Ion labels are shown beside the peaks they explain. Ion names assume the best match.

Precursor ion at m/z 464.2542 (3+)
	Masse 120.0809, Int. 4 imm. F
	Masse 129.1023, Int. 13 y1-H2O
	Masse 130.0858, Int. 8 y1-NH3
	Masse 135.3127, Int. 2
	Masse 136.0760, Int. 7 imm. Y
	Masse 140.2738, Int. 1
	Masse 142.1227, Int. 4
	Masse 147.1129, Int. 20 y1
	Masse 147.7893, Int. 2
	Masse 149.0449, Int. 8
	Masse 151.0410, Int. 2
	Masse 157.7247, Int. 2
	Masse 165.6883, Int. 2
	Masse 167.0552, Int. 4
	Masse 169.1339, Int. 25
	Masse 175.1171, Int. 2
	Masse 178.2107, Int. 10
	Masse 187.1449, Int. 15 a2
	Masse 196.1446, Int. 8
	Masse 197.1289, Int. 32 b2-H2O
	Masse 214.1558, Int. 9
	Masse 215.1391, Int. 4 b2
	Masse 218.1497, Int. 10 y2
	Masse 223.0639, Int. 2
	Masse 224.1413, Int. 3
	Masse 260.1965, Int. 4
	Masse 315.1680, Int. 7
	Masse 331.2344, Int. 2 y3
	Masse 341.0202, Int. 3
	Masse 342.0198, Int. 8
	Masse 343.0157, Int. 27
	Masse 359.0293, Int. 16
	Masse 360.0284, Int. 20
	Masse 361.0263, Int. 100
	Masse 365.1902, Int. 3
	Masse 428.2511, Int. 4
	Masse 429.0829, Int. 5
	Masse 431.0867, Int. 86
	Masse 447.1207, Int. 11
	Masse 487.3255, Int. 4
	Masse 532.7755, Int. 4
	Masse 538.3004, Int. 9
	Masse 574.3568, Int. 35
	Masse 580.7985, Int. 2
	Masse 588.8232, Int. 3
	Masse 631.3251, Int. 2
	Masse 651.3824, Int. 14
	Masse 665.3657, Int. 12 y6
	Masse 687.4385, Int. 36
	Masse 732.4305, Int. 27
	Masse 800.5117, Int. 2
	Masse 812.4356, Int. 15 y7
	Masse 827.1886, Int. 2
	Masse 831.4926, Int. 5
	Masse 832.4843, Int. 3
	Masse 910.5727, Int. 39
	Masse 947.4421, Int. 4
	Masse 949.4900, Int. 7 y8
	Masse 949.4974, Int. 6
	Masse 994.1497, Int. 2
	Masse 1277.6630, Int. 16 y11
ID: LTLNHFGNYLAK
Match confidence: 0.99
Alternative assignments: none
PTMs: none | Elemental formula: C65H99N17O17 | Precursor error: +0.2 ppm | Backbone bonds with an ion: 8 of 11 | Residues the ladder does not order: L3-N4, G7-Y9

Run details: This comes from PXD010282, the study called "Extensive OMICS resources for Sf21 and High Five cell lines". Organisms in this study: Spodoptera frugiperda and Trichoplusia ni. Conditions of this sample: strain: High Five; material: cells; extract: tryptic peptides, high pH reversed-phase prefractionated; method: MaxQuant Andromeda peak list, HCD FTMS. The protein sample was treated with trypsin for digestion. Where isotope peaks gave a fragment's charge, it was converted to its singly charged m/z.